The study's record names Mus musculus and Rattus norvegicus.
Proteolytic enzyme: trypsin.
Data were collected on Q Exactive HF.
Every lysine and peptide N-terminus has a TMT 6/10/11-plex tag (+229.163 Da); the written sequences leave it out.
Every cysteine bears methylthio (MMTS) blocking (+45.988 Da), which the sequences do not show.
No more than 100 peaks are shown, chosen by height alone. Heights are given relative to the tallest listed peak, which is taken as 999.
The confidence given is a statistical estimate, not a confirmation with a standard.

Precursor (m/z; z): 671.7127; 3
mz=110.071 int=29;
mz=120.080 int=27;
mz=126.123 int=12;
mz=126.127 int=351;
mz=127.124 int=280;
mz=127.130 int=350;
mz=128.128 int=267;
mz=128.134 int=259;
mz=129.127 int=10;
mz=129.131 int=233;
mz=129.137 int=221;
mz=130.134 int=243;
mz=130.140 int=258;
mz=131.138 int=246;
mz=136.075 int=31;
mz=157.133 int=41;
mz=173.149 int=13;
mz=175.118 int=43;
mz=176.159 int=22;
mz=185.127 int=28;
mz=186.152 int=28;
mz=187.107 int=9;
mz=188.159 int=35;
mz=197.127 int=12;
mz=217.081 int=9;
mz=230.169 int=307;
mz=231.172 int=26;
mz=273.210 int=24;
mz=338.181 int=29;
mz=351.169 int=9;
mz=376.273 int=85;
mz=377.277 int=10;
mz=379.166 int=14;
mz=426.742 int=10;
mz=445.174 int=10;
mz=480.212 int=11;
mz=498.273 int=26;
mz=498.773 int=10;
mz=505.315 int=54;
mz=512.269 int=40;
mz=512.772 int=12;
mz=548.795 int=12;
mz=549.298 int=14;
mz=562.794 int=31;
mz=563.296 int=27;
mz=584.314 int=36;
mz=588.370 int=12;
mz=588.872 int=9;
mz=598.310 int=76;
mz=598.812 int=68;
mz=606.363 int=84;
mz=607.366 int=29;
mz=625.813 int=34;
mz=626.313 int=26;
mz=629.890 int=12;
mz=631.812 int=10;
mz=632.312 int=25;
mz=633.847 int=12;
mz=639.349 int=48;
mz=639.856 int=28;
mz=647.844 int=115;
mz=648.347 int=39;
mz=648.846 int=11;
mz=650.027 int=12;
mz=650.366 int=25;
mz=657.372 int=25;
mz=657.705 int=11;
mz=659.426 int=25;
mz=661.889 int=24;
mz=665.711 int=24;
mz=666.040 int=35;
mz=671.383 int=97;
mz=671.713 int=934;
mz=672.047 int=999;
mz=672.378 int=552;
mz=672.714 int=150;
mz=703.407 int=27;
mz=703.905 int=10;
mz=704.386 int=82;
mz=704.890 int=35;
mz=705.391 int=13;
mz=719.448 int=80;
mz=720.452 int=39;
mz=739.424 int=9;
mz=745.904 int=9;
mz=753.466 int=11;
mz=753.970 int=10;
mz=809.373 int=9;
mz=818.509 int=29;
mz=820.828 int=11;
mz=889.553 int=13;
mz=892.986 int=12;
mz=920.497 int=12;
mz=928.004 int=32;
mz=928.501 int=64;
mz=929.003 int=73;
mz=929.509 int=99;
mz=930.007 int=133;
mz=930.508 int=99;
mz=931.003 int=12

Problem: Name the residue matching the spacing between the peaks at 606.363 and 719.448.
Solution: That is a gap of 113.085, so it matches leucine or isoleucine (L/I) (residue mass 113.084).

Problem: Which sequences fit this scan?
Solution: CEKGTTAVLTEK (confidence 0.99)

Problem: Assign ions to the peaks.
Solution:
precursor+++ M+1 672.047
precursor+++ 671.713
precursor+++ M+2 672.378
reporter 126.127
reporter 127.130
tag ion 230.169
reporter 127.124
reporter 128.128
reporter 128.134
reporter 130.140
reporter 131.138
reporter 130.134
reporter 129.131
reporter 129.137
precursor+++ M+3 672.714
b(8)++ 647.844
y(1) 376.273
y(3) 606.363
b(9)++ 704.386
y(4) 719.448
b(7)++ 598.310
b(7)++ M+1 598.812
y(2) 505.315
b(5)++ 512.269
b(8)++ M+1 648.347
y(4) M+1 720.452
b(9)++ M+1 704.890
precursor-NH3+++ 666.040
b(6)++ 562.794
y(5) 818.509
y(3) M+1 607.366
b(6)++ M+1 563.296
tag ion M+1 231.172
precursor-H2O+++ 665.711
b(1) 379.166
y(6) 889.553
b(9)++ M+2 705.391
b(5)++ M+1 512.772
reporter 126.123
a(2) 480.212
b(8)++ M+2 648.846
y(10)++ 753.466
y(1) M+1 377.277
reporter 129.127
y(10)++ M+1 753.970
a(1) 351.169
b(10)-H2O++ 745.904

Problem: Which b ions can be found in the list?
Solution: b1, b5, b6, b7, b8 and b9.

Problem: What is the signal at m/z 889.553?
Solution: The peak at m/z 889.553 is y(6): the last 6 residues (AVLTEK), charge 1+.

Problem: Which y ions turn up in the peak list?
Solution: y1, y2, y3, y4, y5, y6 and y10.